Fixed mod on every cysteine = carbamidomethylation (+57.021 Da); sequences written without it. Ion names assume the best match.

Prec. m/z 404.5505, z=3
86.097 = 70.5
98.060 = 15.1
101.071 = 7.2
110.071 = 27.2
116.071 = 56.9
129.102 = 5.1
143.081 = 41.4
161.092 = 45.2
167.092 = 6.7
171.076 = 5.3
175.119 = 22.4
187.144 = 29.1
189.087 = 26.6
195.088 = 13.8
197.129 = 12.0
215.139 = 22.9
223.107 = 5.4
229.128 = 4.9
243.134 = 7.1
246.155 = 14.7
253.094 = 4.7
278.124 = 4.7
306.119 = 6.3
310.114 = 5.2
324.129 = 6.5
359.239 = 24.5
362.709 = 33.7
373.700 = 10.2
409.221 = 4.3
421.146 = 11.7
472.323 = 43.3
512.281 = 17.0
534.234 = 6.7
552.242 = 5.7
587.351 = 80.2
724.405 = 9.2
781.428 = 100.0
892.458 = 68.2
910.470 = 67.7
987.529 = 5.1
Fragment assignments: y(7)+ at 781.428, y(5)+ at 587.351, immonium L/I at 86.097, y(8)-H2O+ at 892.458, y(8)+ at 910.470, a(2)+ at 161.092, y(4)+ at 472.323, y(6)++ at 362.709, internal TI-CO at 187.144, immonium H at 110.071, b(2)+ at 189.087, y(3)+ at 359.239, internal TI at 215.139, y(1)+ at 175.119, y(9)++ at 512.281, y(2)+ at 246.155, internal GH at 195.088, internal TI-H2O at 197.129, y(6)+ at 724.405, internal IE at 243.134, internal GH-CO at 167.092, internal EGH at 324.129, internal EGH-H2O at 306.119, b(2)-H2O+ at 171.076, internal GHD at 310.114, y(2)-NH3+ at 229.128, internal HD at 253.094
Proposed peptide: STIEGHDLLAR
Conf.: 99%
PTMs: none; Elemental formula: C51H86N16O18; Precursor error: -0.8 ppm; Explained intensity: 81%; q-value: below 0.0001; Species: Sordaria macrospora; Measured neutral mass: 1210.630 Da; Residues the ladder does not order: S1-T2

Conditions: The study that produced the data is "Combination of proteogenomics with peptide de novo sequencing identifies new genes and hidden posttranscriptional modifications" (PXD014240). Sample species: Sordaria macrospora. Recorded for this sample: strain: R19027 (wild type); genotype: wild type; genome: PRJNA391581; material: mycelium; time: 7 days; medium: BMM liquid medium; method: trypsin digestion, pH 8. Proteins were subjected to digestion with trypsin.